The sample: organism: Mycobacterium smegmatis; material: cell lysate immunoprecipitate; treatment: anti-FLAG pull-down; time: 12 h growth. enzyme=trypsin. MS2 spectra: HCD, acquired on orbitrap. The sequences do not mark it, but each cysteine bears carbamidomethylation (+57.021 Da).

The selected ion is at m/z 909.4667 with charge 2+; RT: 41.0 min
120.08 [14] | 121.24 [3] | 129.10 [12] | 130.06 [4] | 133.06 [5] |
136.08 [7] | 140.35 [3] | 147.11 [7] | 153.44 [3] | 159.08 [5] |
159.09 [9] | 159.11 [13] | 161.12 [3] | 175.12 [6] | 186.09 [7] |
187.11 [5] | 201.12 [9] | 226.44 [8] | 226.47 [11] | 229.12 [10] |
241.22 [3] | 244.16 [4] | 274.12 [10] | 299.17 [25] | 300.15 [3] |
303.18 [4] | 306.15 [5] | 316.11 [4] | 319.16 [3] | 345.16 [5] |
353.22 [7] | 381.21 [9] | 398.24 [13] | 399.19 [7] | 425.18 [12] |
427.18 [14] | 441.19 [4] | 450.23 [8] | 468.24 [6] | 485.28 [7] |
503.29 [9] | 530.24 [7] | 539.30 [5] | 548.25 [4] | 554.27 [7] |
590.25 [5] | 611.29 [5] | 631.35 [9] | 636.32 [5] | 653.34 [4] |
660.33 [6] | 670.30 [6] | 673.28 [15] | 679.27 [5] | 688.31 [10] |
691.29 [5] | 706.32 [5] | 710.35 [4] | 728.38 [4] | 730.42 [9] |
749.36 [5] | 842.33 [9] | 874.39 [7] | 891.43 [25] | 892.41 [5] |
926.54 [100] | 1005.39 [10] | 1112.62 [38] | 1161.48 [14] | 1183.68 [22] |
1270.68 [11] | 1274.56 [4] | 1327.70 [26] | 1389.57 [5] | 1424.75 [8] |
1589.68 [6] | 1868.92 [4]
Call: SAFGQGSAWPVVQTVQR - confident
Formula: C81H124N24O24
Calculated mass: 1816.9220 Da
Precursor mass error: -1.8 ppm
Explained intensity: 46%
Precursor neutral mass: 1816.919 Da
Peak identities: 120.08: imm. F, 159.08: b2, 159.09: imm. W, 175.12: y1, 186.09: GQ internal, 201.12: TV internal, 303.18: y2, 306.15: b3, 345.16: b4-H2O, 485.28: y4-H2O, 503.29: y4, 530.24: b6-H2O, 548.25: b6, 631.35: y5, 688.31: b8-H2O, 706.32: b8, 728.38: y13²⁺, 730.42: y6, 874.39: b9-H2O, 892.41: b9, 926.54: y8, 1112.62: y9, 1183.68: y10, 1270.68: y11, 1327.70: y12